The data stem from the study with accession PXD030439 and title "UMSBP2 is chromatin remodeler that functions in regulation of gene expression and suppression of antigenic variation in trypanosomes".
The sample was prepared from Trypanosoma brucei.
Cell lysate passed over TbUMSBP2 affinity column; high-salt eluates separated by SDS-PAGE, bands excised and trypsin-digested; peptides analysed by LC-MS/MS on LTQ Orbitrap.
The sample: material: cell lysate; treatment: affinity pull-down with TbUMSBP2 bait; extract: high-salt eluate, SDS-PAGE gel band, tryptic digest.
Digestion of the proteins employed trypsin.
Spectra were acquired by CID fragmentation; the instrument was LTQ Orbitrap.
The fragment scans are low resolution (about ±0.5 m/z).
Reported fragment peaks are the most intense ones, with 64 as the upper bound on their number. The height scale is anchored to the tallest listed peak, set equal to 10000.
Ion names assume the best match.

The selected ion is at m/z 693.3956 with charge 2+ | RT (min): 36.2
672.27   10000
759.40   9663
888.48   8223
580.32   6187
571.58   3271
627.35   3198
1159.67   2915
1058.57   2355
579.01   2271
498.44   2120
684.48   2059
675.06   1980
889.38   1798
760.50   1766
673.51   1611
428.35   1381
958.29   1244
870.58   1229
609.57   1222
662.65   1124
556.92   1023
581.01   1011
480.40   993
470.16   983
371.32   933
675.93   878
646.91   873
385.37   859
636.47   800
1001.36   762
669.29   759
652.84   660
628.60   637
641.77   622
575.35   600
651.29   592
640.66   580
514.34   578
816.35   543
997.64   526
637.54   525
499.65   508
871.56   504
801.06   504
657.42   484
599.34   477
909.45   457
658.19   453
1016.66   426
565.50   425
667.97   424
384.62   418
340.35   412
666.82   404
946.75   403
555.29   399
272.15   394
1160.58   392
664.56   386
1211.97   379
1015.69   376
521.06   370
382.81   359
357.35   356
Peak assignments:
y_3 371.32
y_4 428.35
y_5 575.35
y_6 672.27
y_7 759.40
y_8 888.48
y_10 1058.57
y_11 1159.67
y_11(2+) 580.32
b_4 385.37
b_5 498.44
b_6 627.35
b_9 958.29
b_10 1015.69
y_8-H2O 870.58
y_11-H2O(2+) 571.58
b_5-H2O 480.40
b_6-H2O 609.57
b_10-H2O 997.64
a_4 357.35
a_5 470.16
p-H2O(2+) 684.48
y_7+i 760.50
y_8+i 889.38
y_11+i 1160.58
Leading candidate: LITGLESPFGPVR
Confidence: firm
Alternative assignments: none
Formula: C64H104N16O18
Calculated mass: 1384.7715 Da
Mass error: +3.7 ppm
Protein: Trypanothione synthetase, putative (30M24.395, Q586P2)
Residues: 612-624
Protein's organism: Trypanosoma brucei
Residues whose order the peaks leave open: P11-R13